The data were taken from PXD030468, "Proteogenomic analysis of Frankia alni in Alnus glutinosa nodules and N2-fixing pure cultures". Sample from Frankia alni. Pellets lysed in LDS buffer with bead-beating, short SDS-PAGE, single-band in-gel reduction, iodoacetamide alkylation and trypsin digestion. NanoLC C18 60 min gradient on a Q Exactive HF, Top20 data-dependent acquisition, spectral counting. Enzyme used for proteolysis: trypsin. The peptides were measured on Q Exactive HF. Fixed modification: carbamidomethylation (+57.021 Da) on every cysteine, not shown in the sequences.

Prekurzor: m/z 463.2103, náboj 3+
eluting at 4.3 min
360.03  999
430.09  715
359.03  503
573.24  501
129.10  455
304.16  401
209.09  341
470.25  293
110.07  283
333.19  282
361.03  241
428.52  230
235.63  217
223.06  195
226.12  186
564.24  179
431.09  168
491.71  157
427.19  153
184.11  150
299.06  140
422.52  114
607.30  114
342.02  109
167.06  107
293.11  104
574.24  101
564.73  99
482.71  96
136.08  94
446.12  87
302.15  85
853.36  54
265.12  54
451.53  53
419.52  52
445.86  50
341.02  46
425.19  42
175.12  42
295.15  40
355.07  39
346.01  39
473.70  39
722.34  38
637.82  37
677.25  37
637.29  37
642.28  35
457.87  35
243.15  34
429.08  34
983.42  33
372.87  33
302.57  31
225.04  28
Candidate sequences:
- NKYEMDHHTGR (confidence 99%)
PTMs: none; Theoretical neutral mass: 1386.6099 Da; Precursor mass error: -0.6 ppm; Bonds covered: 9 of 10; Organism: Frankia alni; Measured neutral mass: 1386.609 Da; Order not shown by the fragments: T9-G10
Interpreted peaks: imm H 110.07, imm Y 136.08, y1 175.12, b2-17 226.12, y4(2+) 235.63, b2 243.15, y5-18(2+) 295.15, y5(2+) 304.16, y3 333.19, y7(2+) 427.19, y4 470.25, y8-18(2+) 482.71, y8(2+) 491.71, y9-18(2+) 564.24, y9-17(2+) 564.73, y9(2+) 573.24, y5 607.30, y10(2+) 637.29, y6 722.34, y7 853.36